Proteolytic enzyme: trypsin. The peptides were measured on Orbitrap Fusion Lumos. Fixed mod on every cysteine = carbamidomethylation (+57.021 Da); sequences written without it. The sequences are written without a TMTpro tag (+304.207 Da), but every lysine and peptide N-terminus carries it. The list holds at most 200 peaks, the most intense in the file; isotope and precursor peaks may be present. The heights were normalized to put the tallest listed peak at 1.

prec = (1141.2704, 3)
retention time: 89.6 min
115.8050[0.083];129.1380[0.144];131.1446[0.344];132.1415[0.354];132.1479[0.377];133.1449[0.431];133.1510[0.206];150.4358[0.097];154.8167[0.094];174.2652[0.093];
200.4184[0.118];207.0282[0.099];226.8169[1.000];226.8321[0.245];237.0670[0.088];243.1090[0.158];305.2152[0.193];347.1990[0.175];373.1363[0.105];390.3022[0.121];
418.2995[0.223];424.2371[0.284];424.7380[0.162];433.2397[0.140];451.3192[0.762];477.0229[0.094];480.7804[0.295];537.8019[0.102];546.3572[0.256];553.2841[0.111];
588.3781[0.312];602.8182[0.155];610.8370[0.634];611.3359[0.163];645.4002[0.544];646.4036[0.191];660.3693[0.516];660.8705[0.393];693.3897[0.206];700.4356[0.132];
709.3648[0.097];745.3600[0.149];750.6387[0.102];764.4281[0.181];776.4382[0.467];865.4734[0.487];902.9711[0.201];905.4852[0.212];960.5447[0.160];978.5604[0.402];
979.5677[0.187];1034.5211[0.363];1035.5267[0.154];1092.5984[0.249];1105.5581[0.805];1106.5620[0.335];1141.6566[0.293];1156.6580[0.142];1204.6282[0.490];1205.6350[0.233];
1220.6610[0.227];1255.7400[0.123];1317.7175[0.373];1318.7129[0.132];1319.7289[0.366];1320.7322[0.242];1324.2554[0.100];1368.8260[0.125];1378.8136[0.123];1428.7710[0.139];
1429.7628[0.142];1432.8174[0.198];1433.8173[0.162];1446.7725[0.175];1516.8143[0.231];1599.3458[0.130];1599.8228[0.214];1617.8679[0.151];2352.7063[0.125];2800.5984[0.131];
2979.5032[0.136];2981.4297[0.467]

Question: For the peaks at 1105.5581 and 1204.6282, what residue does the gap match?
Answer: The gap is 99.0701, which matches valine (V), residue mass 99.0684.

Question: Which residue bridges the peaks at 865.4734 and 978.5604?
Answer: The residue mass of leucine or isoleucine (L/I) is 113.0841, which matches the gap of 113.0870.

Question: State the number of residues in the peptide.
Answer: Residues: 26.

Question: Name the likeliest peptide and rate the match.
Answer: LGAM[Oxidation]ATINQVIDQETAQLVAEEMGHK, 99%

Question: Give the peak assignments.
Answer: 129.1380 reporter | 131.1446 reporter | 132.1415 reporter | 132.1479 reporter | 133.1449 reporter | 133.1510 reporter | 243.1090 int(NQ) | 305.2152 intact tag | 373.1363 int(DQE) | 390.3022 a(1) | 418.2995 b(1) | 451.3192 y(1) | 546.3572 b(3) | 553.2841 y(7) 2+ | 588.3781 y(2) | 602.8182 y(8) 2+ | 645.4002 y(3) | 646.4036 y(3) iso1 | 693.3897 b(4) | 764.4281 b(5) | 776.4382 y(4) | 865.4734 b(6) | 905.4852 y(5) | 960.5447 b(7)-H2O | 978.5604 b(7) | 979.5677 b(7) iso1 | 1034.5211 y(6) | 1035.5267 y(6) iso1 | 1092.5984 b(8) | 1105.5581 y(7) | 1106.5620 y(7) iso1 | 1156.6580 b(9)-CH4SO | 1204.6282 y(8) | 1205.6350 y(8) iso1 | 1220.6610 b(9) | 1317.7175 y(9) | 1318.7129 y(9) iso1 | 1319.7289 b(10) | 1320.7322 b(10) iso1 | 1432.8174 b(11) | 1433.8173 b(11) iso1 | 1516.8143 y(11) | 1617.8679 y(12)

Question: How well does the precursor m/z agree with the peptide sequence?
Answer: m/z (calc) = 1141.2699; error = +0.5 ppm.

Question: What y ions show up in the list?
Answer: y1, y2, y3, y4, y5, y6, y7, y8, y9, y11 and y12.

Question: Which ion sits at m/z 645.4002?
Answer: m/z 645.4002 = y(3); the last 3 residues (GHK), charge 1+.